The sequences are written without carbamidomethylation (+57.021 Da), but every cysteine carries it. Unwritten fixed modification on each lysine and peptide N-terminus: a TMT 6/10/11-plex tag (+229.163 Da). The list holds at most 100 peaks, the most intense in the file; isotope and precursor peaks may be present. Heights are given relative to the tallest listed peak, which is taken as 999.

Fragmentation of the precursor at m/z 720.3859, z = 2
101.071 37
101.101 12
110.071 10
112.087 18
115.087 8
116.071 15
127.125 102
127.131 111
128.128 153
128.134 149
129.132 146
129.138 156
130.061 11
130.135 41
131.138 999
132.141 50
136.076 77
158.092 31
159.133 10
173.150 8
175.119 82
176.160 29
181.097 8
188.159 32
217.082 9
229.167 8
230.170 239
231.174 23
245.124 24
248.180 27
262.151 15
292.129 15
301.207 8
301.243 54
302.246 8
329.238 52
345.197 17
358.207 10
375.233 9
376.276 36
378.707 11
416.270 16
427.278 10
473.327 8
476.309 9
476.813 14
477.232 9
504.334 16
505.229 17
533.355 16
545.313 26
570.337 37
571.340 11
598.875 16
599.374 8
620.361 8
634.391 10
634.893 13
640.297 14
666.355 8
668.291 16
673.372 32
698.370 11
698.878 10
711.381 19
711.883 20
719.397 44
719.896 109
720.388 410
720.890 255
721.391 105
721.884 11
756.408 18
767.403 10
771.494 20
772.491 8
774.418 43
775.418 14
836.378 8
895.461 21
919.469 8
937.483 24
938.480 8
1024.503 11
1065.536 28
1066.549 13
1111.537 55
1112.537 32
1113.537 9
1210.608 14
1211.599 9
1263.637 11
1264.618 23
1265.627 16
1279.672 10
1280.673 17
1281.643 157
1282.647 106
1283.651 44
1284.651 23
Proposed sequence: VSEQTYQLSR
Reliability: 0.99
Mods: only the fixed ones
Monoisotopic mass: 1438.7619 Da
Organism: Oreochromis niloticus
Peak labels: 101.07: immonium Q, 112.09: immonium R-NH3, 127.13: reporter ion, 127.13: reporter ion, 128.13: reporter ion, 128.13: reporter ion, 129.13: reporter ion, 129.14: reporter ion, 130.14: reporter ion, 131.14: reporter ion, 132.14: reporter ion 13C, 136.08: immonium Y, 158.09: y1-NH3, 175.12: y1, 230.17: cleaved tag, 231.17: cleaved tag 13C, 245.12: y2-NH3, 262.15: y2, 301.24: a1, 302.25: a1 13C, 329.24: b1, 358.21: y3-NH3, 375.23: y3, 416.27: b2, 545.31: b3, 666.36: y5, 673.37: b4, 711.38: precursor-H2O²⁺, 711.88: precursor-H2O²⁺ 13C, 720.39: precursor²⁺, 720.89: precursor²⁺ 13C, 721.39: precursor²⁺ 13C2, 756.41: b5-H2O, 767.40: y6, 774.42: b5, 775.42: b5 13C, 895.46: y7, 919.47: b6-H2O, 937.48: b6, 938.48: b6 13C, 1024.50: y8, 1065.54: b7, 1111.54: y9, 1112.54: y9 13C, 1113.54: y9 13C2

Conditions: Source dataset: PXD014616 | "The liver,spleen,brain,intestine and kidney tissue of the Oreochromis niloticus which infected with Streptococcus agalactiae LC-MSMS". The sample under study is from Oreochromis niloticus niloticus. Sample conditions: fraction: 10. Peptides were generated by digestion with trypsin. Peptides were fragmented with HCD and the spectra were recorded on Q Exactive.